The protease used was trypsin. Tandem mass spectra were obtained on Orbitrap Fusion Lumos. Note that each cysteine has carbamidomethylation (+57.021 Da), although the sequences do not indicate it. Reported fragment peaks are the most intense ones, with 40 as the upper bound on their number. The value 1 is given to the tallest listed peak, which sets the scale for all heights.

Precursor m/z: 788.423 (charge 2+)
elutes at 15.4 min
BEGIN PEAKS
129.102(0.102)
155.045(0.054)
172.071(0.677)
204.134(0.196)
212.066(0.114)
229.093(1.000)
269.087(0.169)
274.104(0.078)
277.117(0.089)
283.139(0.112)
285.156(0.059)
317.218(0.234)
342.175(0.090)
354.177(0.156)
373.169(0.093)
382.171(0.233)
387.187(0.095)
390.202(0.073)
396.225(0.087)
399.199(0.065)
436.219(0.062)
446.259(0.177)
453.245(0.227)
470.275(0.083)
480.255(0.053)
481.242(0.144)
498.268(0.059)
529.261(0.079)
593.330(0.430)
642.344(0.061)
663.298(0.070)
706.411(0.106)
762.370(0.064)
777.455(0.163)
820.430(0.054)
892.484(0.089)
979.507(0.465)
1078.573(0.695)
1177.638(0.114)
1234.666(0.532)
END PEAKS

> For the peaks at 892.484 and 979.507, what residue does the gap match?
The residue mass of serine (S) is 87.032, which matches the gap of 87.023.

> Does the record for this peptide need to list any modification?
No, there is none to report.

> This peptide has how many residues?
The peptide has 16 residues.

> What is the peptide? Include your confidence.
NGGLGVVSDAIFELGK, 0.99

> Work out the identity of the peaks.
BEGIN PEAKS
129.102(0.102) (y1-H2O)
155.045(0.054) (b2-NH3)
172.071(0.677) (b2)
204.134(0.196) (y2)
212.066(0.114) (b3-NH3)
229.093(1.000) (b3)
269.087(0.169) (n/a)
274.104(0.078) (internal SDA)
277.117(0.089) (internal FE)
283.139(0.112) (n/a)
285.156(0.059) (internal GGLG)
317.218(0.234) (y3)
342.175(0.090) (b4)
354.177(0.156) (n/a)
373.169(0.093) (internal VSDA)
382.171(0.233) (b5-NH3)
387.187(0.095) (internal SDAI)
390.202(0.073) (internal IFE)
396.225(0.087) (n/a)
399.199(0.065) (b5)
436.219(0.062) (n/a)
446.259(0.177) (y4)
453.245(0.227) (n/a)
470.275(0.083) (a6)
480.255(0.053) (b6-H2O)
481.242(0.144) (b6-NH3)
498.268(0.059) (b6)
529.261(0.079) (n/a)
593.330(0.430) (y5)
642.344(0.061) (n/a)
663.298(0.070) (n/a)
706.411(0.106) (y6)
762.370(0.064) (n/a)
777.455(0.163) (y7)
820.430(0.054) (n/a)
892.484(0.089) (y8)
979.507(0.465) (y9)
1078.573(0.695) (y10)
1177.638(0.114) (y11)
1234.666(0.532) (y12)
END PEAKS

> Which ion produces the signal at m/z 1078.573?
m/z 1078.573 represents y10, namely the last 10 residues (VSDAIFELGK), charge 1+.